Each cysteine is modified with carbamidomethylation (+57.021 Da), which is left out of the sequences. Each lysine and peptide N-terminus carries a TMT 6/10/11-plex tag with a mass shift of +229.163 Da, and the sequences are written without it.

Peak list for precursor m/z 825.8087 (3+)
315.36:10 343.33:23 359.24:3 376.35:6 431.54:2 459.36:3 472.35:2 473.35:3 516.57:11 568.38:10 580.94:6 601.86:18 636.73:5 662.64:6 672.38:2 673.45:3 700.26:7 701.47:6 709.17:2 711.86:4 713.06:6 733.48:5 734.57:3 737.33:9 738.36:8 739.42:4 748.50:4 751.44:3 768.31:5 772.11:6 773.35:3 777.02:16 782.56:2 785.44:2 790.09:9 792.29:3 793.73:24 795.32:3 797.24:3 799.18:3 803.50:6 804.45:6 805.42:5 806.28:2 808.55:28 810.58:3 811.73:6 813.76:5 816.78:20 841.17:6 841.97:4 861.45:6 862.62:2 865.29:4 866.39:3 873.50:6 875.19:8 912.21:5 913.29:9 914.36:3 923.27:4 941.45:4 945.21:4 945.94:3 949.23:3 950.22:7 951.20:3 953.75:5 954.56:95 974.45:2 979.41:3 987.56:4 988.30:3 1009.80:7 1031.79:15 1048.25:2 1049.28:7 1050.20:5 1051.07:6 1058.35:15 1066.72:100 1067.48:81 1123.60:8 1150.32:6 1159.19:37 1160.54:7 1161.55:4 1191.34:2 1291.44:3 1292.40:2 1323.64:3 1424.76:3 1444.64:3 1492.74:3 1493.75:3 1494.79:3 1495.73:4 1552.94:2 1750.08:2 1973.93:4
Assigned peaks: 376.35 y1 | 733.48 y2 | 1031.79 y5 | 516.57 y5²⁺ | 1424.76 y8 | 713.06 y8²⁺ | 748.50 y9²⁺ | 1552.94 y10 | 777.02 y10²⁺ | 954.56 y13²⁺ | 1066.72 y15²⁺ | 343.33 b1 | 568.38 b3 | 1444.64 b11 | 751.44 b12²⁺ | 359.24 y1-NH3 | 1058.35 y15-H2O²⁺ | 315.36 a1 | 734.57 y2 isotope
Possible peptides:
1. IPQPEEGATYEGIQKK: 0.80
2. LPQPEEGATYEGIQKK: 0.20
Mass alone cannot separate the I and L versions.
Precursor neutral mass: 2474.404 Da

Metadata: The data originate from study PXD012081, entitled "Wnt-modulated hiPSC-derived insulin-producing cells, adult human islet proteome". The material is from Homo sapiens. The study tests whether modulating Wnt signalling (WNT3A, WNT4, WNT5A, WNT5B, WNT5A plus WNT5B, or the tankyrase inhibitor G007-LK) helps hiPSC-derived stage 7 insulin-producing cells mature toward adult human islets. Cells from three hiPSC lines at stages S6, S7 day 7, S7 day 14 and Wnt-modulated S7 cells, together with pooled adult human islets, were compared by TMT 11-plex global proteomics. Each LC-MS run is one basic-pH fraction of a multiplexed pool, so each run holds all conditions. Experimental condition: run type: fraction series; material: hiPSC-derived pancreatic endocrine cells and adult pancreatic islets (mixed in TMT pool); extract: basic pH reversed-phase peptide fraction. enzyme=trypsin. Spectra from Orbitrap Fusion, fragmentation method CID. Fragment tolerance: 0.5 m/z.